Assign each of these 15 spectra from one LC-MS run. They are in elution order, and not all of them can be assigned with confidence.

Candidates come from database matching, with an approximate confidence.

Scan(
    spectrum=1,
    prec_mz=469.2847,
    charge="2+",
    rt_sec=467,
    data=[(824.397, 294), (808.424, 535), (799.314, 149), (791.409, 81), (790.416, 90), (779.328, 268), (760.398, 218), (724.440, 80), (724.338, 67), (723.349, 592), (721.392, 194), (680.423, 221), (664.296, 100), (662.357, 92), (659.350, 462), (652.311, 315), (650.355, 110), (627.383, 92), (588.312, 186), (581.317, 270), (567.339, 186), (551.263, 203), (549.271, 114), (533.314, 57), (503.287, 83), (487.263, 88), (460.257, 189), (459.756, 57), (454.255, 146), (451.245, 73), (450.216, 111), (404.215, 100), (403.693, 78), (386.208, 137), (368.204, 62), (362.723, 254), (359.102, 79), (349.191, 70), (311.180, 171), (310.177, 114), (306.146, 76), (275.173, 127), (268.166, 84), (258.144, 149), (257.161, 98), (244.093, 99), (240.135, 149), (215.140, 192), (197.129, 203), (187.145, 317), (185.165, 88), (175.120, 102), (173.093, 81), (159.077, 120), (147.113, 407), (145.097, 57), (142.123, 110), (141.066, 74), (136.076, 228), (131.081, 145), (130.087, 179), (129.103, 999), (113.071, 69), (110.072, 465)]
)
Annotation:
* 175.120 = y1
* 454.255 = y4
* 567.339 = y5
* 680.423 = y6
* 258.144 = b2
* 240.135 = b2-H2O
* 110.072 = Imm-H
Best candidate: EKLLAAHR 90%
PTMs: none
Chemical formula: C41H72N14O11
Protein: Lon protease (lon, Q72CE6)

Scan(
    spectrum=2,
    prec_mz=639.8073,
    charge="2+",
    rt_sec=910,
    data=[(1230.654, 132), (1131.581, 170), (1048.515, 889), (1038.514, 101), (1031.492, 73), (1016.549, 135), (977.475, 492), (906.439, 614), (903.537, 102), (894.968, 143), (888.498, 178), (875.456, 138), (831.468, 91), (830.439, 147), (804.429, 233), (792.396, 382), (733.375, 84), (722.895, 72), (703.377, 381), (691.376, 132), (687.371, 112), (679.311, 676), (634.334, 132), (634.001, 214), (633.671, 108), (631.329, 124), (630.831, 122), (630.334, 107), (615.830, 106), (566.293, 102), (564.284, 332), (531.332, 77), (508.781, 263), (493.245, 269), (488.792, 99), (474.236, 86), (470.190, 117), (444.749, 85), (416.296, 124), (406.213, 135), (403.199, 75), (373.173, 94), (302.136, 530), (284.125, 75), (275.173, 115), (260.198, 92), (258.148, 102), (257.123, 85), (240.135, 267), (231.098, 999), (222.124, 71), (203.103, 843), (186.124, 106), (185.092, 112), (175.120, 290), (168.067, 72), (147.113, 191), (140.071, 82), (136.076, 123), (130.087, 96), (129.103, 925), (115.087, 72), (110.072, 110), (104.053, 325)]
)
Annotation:
* 147.113 = y1
* 275.173 = y2
* 406.213 = y3
* 493.245 = y4
* 564.284 = y5
* 679.311 = y6
* 792.396 = y7
* 906.439 = y8
* 977.475 = y9
* 1048.515 = y10
* 231.098 = b2
* 302.136 = b3
* 373.173 = b4
* 129.103 = y1-H2O
* 130.087 = y1-NH3
* 258.148 = y2-NH3
* 1031.492 = y10-NH3
* 284.125 = b3-H2O
* 470.190 = b5-NH3
* 203.103 = a2
* 257.123 = AAN internal
* 104.053 = Imm-M
Best candidate: TEAANLDASMQK 99%
PTMs: none
Chemical formula: C51H87N15O21S
Protein: Zinc resistance-associated protein homolog (DVU_3384, Q725P0)

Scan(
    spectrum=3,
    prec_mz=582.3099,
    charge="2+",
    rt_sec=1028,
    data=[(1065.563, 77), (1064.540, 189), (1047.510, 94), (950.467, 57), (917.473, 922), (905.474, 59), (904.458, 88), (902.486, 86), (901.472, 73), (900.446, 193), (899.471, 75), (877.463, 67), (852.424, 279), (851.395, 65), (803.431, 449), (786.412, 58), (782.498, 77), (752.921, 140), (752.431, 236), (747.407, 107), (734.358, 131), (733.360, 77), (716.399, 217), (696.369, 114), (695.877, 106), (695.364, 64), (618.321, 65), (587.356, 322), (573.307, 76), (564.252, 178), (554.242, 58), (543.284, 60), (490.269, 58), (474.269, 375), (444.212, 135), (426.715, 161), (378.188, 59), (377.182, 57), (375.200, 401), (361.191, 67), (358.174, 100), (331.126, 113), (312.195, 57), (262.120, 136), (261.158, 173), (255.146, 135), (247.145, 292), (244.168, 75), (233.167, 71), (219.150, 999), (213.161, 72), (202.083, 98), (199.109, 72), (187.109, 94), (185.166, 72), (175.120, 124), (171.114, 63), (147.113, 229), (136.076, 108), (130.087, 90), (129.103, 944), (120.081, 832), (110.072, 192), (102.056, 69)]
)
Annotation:
* 147.113 = y1
* 261.158 = y2
* 375.200 = y3
* 474.269 = y4
* 587.356 = y5
* 716.399 = y6
* 803.431 = y7
* 917.473 = y8
* 1064.540 = y9
* 247.145 = b2
* 361.191 = b3
* 129.103 = y1-H2O
* 130.087 = y1-NH3
* 358.174 = y3-NH3
* 786.412 = y7-NH3
* 899.471 = y8-H2O
* 900.446 = y8-NH3
* 1047.510 = y9-NH3
* 219.150 = a2
* 573.307 = p-H2O(2+)
* 185.166 = IV-CO internal
* 202.083 = NS internal
* 213.161 = IV internal
* 262.120 = FN internal
* 331.126 = NSE internal
* 444.212 = NSEI internal
* 102.056 = Imm-E
* 120.081 = Imm-F
Best candidate: VFNSEIVNNK 99%
PTMs: none
Chemical formula: C51H82N14O17
Protein: Small-conductance mechanosensitive channel (MMP0534, Q6LZT9)

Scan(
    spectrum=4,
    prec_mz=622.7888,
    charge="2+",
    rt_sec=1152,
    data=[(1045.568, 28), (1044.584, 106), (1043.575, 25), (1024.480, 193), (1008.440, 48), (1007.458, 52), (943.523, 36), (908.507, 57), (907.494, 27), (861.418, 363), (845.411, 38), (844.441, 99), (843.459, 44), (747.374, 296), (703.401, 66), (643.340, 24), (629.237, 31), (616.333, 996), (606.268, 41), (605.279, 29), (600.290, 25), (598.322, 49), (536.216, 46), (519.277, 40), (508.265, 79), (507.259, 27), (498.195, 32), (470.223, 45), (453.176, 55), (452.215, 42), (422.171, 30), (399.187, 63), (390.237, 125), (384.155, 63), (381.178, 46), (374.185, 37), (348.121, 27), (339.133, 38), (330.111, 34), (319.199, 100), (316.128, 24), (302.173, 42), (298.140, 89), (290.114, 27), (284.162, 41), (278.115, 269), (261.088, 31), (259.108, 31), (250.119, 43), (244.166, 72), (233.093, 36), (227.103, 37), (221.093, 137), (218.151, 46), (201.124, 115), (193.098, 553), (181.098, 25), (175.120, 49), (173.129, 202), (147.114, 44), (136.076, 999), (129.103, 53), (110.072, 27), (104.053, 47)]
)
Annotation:
* 147.114 = y1
* 218.151 = y2
* 319.199 = y3
* 390.237 = y4
* 519.277 = y5
* 616.333 = y6
* 747.374 = y7
* 861.418 = y8
* 1024.480 = y9
* 221.093 = b2
* 384.155 = b3
* 498.195 = b4
* 629.237 = b5
* 129.103 = y1-H2O
* 201.124 = y2-NH3
* 302.173 = y3-NH3
* 598.322 = y6-H2O
* 1007.458 = y9-NH3
* 193.098 = a2
* 227.103 = PE internal
* 250.119 = YN-CO internal
* 278.115 = YN internal
* 298.140 = PEA internal
* 399.187 = PEAT internal
* 470.223 = PEATA internal
* 104.053 = Imm-M
* 136.076 = Imm-Y
Best candidate: GYYNMPEATAK 99%
PTMs: none
Chemical formula: C55H81N13O18S
Protein: AMP-binding enzyme family protein (DVU_3065, Q726P1)

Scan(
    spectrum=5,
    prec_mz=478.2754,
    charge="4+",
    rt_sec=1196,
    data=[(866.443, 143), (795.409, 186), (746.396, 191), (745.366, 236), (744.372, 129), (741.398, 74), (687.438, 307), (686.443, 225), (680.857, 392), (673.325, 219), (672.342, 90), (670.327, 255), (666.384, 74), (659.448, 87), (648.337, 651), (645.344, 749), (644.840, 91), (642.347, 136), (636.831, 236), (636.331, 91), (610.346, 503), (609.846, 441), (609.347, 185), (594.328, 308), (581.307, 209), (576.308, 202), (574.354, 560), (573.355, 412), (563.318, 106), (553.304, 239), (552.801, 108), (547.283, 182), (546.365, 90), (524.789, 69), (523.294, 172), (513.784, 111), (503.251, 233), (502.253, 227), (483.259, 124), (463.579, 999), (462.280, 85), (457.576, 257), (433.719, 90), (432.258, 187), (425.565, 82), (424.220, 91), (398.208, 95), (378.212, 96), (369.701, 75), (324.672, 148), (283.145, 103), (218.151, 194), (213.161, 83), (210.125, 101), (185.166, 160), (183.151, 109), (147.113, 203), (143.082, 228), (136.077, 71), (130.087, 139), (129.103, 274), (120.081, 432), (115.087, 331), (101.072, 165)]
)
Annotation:
* 147.113 = y1
* 513.784 = y9(2+)
* 563.318 = y10(2+)
* 642.347 = y12(2+)
* 129.103 = y1-H2O
* 130.087 = y1-NH3
* 610.346 = b6-NH3
* 666.384 = b7-H2O
* 101.072 = Imm-Q
Best candidate: KLGVTQGTVSNHISVLEK 60%

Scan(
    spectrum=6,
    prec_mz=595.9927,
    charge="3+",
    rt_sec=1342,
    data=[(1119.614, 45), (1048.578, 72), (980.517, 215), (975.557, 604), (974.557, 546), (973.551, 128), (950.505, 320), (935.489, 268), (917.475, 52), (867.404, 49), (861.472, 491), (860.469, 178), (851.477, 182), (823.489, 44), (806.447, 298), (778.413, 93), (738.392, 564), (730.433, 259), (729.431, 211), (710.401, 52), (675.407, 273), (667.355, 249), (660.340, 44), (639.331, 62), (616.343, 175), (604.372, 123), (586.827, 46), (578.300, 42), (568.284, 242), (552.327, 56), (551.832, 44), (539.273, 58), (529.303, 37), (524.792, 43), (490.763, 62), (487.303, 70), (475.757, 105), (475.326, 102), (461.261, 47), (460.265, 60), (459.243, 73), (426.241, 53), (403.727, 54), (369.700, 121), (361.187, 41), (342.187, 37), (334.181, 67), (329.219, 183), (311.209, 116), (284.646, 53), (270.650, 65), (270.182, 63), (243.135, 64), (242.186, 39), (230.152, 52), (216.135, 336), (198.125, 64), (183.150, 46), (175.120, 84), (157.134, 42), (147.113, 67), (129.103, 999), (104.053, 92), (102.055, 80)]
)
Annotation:
* 147.113 = y1
* 475.326 = y4
* 604.372 = y5
* 675.407 = y6
* 806.447 = y7
* 403.727 = y7(2+)
* 935.489 = y8
* 1048.578 = y9
* 524.792 = y9(2+)
* 1119.614 = y10
* 342.187 = b3
* 568.284 = b5
* 284.646 = b5(2+)
* 667.355 = b6
* 334.181 = b6(2+)
* 738.392 = b7
* 369.700 = b7(2+)
* 851.477 = b8
* 426.241 = b8(2+)
* 980.517 = b9
* 490.763 = b9(2+)
* 129.103 = y1-H2O
* 917.475 = y8-H2O
* 459.243 = y8-H2O(2+)
* 361.187 = b7-NH3(2+)
* 710.401 = a7
* 102.055 = Imm-E
* 104.053 = Imm-M
Best candidate: ARNPEVALEMAETKVK 99%
PTMs: none
Chemical formula: C76H132N22O25S
Protein: H(2)/formate:CoB-CoM heterodisulfide,ferredoxin reductase subunit B1 (hdrB1, Q6LY38)
Further peaks fit a co-eluting peptide: SKLMIEQALR/2 at m/z 594.85, with y1 175.120, b2 216.135, b3 329.219, y4 487.303, y5 616.343, y6 729.431, y7 860.469, y8 973.551

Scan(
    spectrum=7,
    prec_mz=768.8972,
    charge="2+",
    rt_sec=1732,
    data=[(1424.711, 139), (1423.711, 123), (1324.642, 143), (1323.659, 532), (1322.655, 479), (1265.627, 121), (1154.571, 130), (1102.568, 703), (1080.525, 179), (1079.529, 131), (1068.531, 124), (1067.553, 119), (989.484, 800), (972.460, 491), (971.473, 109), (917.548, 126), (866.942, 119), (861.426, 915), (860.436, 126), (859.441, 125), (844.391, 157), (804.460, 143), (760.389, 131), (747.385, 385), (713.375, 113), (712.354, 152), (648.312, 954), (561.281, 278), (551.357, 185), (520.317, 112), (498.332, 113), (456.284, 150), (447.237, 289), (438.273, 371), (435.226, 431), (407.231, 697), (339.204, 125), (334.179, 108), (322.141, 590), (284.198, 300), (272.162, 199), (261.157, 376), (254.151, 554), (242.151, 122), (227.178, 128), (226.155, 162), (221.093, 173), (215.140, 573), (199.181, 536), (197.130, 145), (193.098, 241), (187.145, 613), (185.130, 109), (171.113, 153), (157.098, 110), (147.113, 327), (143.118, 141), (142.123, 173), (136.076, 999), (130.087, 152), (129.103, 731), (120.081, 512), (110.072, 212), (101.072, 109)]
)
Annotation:
* 147.113 = y1
* 261.157 = y2
* 447.237 = y3
* 561.281 = y4
* 648.312 = y5
* 747.385 = y6
* 861.426 = y7
* 989.484 = y8
* 1102.568 = y9
* 1265.627 = y10
* 1322.655 = y11
* 1423.711 = y12
* 712.354 = y12(2+)
* 215.140 = b2
* 272.162 = b3
* 435.226 = b4
* 129.103 = y1-H2O
* 130.087 = y1-NH3
* 844.391 = y7-NH3
* 971.473 = y8-H2O
* 972.460 = y8-NH3
* 197.130 = b2-H2O
* 254.151 = b3-H2O
* 187.145 = a2
* 407.231 = a4
* 760.389 = p-NH3(2+)
* 193.098 = GY-CO internal
* 221.093 = GY internal
* 242.151 = LQ internal
* 322.141 = TGY internal
* 334.179 = GYL internal
* 101.072 = Imm-Q
* 136.076 = Imm-Y
* 1323.659 = y11 isotope
* 1424.711 = y12 isotope
Best candidate: ITGYLQNVSNWNK 99%
PTMs: none
Chemical formula: C69H105N19O21
Protein: Anaerobic Ribonucleoside-triphosphate reductase (nrdD, Q6M0P2)

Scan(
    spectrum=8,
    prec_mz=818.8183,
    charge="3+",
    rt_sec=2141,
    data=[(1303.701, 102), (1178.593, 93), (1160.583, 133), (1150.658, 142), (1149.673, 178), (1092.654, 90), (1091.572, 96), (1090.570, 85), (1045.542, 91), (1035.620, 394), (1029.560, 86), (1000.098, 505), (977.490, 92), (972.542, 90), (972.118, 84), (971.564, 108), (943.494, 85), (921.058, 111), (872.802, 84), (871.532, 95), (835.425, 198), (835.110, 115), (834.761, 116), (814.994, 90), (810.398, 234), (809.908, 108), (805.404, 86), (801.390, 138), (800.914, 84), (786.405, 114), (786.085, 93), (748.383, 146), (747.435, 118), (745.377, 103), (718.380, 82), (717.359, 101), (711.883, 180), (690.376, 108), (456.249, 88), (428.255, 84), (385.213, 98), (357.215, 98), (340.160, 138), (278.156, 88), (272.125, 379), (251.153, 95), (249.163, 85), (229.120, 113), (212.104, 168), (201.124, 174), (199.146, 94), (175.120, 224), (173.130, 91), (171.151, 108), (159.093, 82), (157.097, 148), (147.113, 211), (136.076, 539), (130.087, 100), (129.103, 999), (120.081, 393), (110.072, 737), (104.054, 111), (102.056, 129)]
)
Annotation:
* 147.113 = y1
* 814.994 = y15(2+)
* 871.532 = y16(2+)
* 921.058 = y17(2+)
* 1000.098 = y19(2+)
* 1035.620 = y20(2+)
* 1149.673 = y22(2+)
* 157.097 = b2
* 272.125 = b3
* 385.213 = b4
* 456.249 = b5
* 130.087 = y1-NH3
* 357.215 = y3-H2O
* 129.103 = a2
* 428.255 = a5
* 102.056 = Imm-E
Best candidate: GVDLAGTVLAVVKKDEIVSGKEVK 90%
PTMs: none
Chemical formula: C109H192N28O35
Protein: Phosphoribosylformylglycinamidine cyclo-ligase (purM, Q6LXU3)

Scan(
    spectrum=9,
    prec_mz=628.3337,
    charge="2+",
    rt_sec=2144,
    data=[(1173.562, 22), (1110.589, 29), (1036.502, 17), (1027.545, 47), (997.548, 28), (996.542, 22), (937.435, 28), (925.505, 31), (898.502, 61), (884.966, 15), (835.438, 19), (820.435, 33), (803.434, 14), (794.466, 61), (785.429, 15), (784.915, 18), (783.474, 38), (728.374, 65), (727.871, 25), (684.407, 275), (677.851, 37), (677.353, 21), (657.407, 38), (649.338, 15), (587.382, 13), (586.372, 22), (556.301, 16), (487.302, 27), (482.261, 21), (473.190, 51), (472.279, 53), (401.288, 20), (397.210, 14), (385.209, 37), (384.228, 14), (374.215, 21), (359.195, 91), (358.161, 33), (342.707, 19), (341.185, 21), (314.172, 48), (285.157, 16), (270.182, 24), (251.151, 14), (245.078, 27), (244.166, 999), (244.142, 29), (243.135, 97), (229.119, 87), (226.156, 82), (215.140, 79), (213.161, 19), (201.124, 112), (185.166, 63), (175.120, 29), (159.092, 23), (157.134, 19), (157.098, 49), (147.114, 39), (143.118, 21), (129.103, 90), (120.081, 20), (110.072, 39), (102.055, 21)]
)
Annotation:
* 175.120 = y1
* 401.288 = y3
* 684.407 = y6
* 342.707 = y6(2+)
* 783.474 = y7
* 898.502 = y8
* 1027.545 = y9
* 229.119 = b2
* 358.161 = b3
* 473.190 = b4
* 201.124 = a2
* 397.210 = PADL internal
* 102.055 = Imm-E
Best candidate: DLEDVPADLLR 99%
PTMs: none
Chemical formula: C54H90N14O20
Protein: Lon protease (lon, A0A0H3A8D8)
Further peaks fit a co-eluting peptide: IEALTGWNAMHAVLAQR/3 at m/z 627.67, with b2 243.135, b3 314.172, y3 374.215, y4 487.302, y5 586.372, y6 657.407, y7 794.466, y8 925.505, y9 996.542, y10 1110.589

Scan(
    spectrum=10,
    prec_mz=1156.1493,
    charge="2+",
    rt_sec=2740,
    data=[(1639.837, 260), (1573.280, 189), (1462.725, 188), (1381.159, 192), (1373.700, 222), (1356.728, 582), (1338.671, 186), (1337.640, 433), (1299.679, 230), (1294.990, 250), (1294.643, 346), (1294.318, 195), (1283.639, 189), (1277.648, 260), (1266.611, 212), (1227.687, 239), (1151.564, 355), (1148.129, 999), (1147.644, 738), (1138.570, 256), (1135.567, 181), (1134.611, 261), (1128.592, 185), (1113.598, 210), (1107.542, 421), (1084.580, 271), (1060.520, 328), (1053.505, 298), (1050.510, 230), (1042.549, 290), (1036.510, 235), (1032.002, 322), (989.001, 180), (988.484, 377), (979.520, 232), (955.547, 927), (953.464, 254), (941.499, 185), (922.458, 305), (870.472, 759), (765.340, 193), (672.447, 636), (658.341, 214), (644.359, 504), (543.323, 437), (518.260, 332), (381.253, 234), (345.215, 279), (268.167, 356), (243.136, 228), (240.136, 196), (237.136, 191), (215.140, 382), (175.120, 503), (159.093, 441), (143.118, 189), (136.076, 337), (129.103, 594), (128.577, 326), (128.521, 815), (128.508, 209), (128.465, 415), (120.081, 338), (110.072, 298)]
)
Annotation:
* 175.120 = y1
* 672.447 = y6
* 1227.687 = y11
* 1356.728 = y12
* 955.547 = b8
* 1084.580 = b9
* 1639.837 = b14
* 1113.598 = y10-NH3
* 1147.644 = p-NH3(2+)
* 120.081 = Imm-F
Best candidate: RFQPVLVDEPTIEDAISILR 60%

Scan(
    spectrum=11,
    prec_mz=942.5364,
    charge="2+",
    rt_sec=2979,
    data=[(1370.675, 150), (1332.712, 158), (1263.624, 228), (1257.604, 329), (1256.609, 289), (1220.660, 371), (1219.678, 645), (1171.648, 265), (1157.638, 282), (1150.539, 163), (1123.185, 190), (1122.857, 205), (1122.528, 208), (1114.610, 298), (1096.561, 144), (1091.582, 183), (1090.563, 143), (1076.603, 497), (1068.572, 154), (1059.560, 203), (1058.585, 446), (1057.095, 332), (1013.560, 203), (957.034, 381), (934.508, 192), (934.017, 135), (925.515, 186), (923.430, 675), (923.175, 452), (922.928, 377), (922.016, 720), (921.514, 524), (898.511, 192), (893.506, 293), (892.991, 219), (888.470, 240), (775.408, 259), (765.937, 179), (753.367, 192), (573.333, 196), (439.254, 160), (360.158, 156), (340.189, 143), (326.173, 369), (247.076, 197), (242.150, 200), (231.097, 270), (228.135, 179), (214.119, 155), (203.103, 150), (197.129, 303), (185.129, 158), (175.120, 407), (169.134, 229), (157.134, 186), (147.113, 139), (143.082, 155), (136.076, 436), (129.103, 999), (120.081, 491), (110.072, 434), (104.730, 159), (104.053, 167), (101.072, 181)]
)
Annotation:
* 147.113 = y1
* 1090.563 = y10
* 1332.712 = y12
* 892.991 = y16(2+)
* 197.129 = b2
* 326.173 = b3
* 439.254 = b4
* 925.515 = b8
* 129.103 = y1-H2O
* 169.134 = a2
* 934.017 = p-NH3(2+)
* 104.053 = Imm-M
Best candidate: VPEIINKMESELGALIK 90%
PTMs: none
Chemical formula: C84H146N20O26S
Protein: A-type ATP synthase subunit A (atpA, Q6LYE7)

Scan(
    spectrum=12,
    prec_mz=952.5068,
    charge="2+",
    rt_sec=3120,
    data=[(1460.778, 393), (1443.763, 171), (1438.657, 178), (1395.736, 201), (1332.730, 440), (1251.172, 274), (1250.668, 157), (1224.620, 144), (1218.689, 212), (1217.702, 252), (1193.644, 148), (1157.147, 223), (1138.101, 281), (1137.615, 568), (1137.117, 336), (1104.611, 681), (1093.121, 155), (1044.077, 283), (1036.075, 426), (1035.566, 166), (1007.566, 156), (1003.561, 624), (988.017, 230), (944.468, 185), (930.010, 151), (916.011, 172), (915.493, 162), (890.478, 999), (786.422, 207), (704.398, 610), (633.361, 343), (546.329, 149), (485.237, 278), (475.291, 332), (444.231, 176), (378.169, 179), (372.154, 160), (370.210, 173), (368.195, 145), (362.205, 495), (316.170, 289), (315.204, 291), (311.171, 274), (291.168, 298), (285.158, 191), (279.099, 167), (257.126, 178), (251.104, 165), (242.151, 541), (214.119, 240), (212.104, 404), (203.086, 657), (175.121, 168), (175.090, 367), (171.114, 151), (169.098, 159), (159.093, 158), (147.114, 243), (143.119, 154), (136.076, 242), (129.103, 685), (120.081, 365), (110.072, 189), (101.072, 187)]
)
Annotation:
* 147.114 = y1
* 291.168 = y3
* 362.205 = y4
* 475.291 = y5
* 546.329 = y6
* 633.361 = y7
* 704.398 = y8
* 890.478 = y9
* 1003.561 = y10
* 1104.611 = y11
* 1217.702 = y12
* 1332.730 = y13
* 1460.778 = y14
* 203.086 = b2
* 316.170 = b3
* 444.231 = b4
* 129.103 = y1-H2O
* 1443.763 = y14-NH3
* 175.090 = a2
* 242.151 = LQ internal
* 257.126 = QQ internal
* 370.210 = LQQ internal
* 372.154 = QQD internal
* 485.237 = LQQD internal
* 101.072 = Imm-Q
* 159.093 = Imm-W
Best candidate: AMLQQDLTLWASAIASGK 99%
PTMs: none
Chemical formula: C84H138N22O26S
Protein: Menaquinone reductase, molybdopterin-binding-like subunit (qrcB, Q72E84)

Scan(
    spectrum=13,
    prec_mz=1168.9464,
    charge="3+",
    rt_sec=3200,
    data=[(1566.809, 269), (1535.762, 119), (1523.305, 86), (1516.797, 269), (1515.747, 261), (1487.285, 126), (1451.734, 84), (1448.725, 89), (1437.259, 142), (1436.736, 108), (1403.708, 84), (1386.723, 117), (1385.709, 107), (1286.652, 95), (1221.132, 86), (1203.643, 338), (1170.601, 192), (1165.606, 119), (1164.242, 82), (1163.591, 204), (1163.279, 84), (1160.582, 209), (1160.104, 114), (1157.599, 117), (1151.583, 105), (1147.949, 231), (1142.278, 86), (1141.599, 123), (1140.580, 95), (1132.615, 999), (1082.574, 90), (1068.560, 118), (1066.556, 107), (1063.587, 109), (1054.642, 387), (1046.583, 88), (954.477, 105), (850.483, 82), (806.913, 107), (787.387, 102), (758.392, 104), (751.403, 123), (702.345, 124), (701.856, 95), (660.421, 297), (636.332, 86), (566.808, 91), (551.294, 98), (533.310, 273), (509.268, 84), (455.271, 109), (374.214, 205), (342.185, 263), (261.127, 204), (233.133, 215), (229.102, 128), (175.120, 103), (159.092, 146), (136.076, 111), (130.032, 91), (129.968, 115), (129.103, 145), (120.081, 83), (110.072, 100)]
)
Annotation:
* 175.120 = y1
* 551.294 = y5
* 751.403 = y7
* 850.483 = y8
* 1132.615 = y11
* 566.808 = y11(2+)
* 1203.643 = y12
* 1448.725 = y14
* 1535.762 = y15
* 636.332 = b12(2+)
* 701.856 = b13(2+)
* 1515.747 = b14
* 758.392 = b14(2+)
* 806.913 = b15(2+)
* 1151.583 = b21(2+)
* 509.268 = y10-H2O(2+)
* 1163.279 = p-NH3(3+)
* 342.185 = MIP internal
* 455.271 = IPML internal
* 120.081 = Imm-F
Best candidate: LMEAGPNKVSPFMIPMLISNMAPGQVSIFTGAR 90%
PTMs: none
Chemical formula: C156H254N40O43S4
Protein: 3-oxoacyl-[acyl-carrier-protein] synthase 2 (fabF, Q72CS9)

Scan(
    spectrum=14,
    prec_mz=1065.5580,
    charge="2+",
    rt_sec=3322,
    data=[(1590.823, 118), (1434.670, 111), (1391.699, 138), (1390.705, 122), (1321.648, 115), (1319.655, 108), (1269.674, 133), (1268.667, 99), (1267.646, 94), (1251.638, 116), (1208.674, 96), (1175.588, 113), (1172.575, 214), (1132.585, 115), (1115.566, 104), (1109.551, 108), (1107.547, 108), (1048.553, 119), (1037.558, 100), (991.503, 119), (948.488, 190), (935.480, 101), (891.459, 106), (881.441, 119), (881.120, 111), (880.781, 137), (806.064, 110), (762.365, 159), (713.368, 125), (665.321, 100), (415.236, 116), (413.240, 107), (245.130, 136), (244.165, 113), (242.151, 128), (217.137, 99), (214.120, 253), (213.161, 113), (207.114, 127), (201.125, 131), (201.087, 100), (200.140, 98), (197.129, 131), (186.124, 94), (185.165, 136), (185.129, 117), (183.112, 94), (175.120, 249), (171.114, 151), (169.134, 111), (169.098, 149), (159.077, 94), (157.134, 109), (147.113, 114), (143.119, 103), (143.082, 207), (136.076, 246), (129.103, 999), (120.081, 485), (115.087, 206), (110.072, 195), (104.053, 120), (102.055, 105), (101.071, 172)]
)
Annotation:
* 175.120 = y1
* 1172.575 = y12
* 1319.655 = y13
* 1434.670 = y14
* 201.087 = b2
* 413.240 = b4
* 102.055 = Imm-E
* 104.053 = Imm-M
* 120.081 = Imm-F
Best candidate: AELVVALDFPAADVAVDMAGR 90%
PTMs: none
Chemical formula: C94H152N24O30S
Protein: Orotidine 5'-phosphate decarboxylase (pyrF, Q72DM8)

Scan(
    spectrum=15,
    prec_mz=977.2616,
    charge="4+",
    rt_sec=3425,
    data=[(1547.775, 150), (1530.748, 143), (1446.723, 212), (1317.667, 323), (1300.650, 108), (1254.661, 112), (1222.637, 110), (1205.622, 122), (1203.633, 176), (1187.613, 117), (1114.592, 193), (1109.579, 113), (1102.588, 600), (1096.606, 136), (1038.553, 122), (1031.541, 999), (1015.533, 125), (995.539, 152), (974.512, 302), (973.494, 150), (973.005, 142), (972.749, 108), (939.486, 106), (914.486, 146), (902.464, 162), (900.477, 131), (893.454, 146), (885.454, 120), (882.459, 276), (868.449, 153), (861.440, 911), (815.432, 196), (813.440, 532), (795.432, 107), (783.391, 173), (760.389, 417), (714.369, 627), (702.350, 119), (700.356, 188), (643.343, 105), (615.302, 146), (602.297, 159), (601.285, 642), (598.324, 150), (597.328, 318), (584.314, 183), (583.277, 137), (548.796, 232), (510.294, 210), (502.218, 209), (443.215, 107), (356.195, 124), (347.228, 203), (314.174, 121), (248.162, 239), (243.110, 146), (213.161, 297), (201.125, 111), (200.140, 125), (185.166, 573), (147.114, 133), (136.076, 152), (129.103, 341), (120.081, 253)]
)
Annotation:
* 147.114 = y1
* 248.162 = y2
* 347.228 = y3
* 510.294 = y4
* 597.328 = y5
* 760.389 = y6
* 861.440 = y7
* 974.512 = y8
* 1031.541 = y9
* 1102.588 = y10
* 1203.633 = y11
* 1317.667 = y12
* 1446.723 = y13
* 1547.775 = y14
* 213.161 = b2
* 443.215 = b4
* 601.285 = b6
* 714.369 = b7
* 813.440 = b8
* 900.477 = b9
* 1114.592 = b11
* 129.103 = y1-H2O
* 1300.650 = y12-NH3
* 1530.748 = y14-NH3
* 583.277 = b6-H2O
* 795.432 = b8-H2O
* 882.459 = b9-H2O
* 995.539 = b10-H2O
* 1096.606 = b11-H2O
* 1254.661 = b13-H2O
* 185.166 = a2
* 972.749 = p-H2O(4+)
* 973.005 = p-NH3(4+)
* 201.125 = SL internal
* 243.110 = QN internal
* 314.174 = LEA internal
* 356.195 = IQN internal
* 120.081 = Imm-F
* 136.076 = Imm-Y
Best candidate: VIDDSALVSLTASSIQNILEAAFTENTAGITYSYVTK 99%
PTMs: none
Chemical formula: C173H277N41O61
Protein: Methanogen extracellular protein (TIGR04279 family) (MMP0369, Q6M0A2)

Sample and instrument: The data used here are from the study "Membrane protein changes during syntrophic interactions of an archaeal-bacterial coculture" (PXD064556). Species listed for the study: Nitratidesulfovibrio vulgaris str. Hildenborough and Methanococcus maripaludis S2. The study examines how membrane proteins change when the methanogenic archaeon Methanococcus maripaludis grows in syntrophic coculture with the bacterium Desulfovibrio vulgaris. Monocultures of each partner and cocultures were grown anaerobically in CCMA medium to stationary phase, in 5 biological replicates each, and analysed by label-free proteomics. Sample details: material: whole cells; medium: CCMA medium, anaerobic, 37 °C; time: stationary phase. The protease here was trypsin. Precursors were fragmented using HCD; instrument: Orbitrap Exploris 480.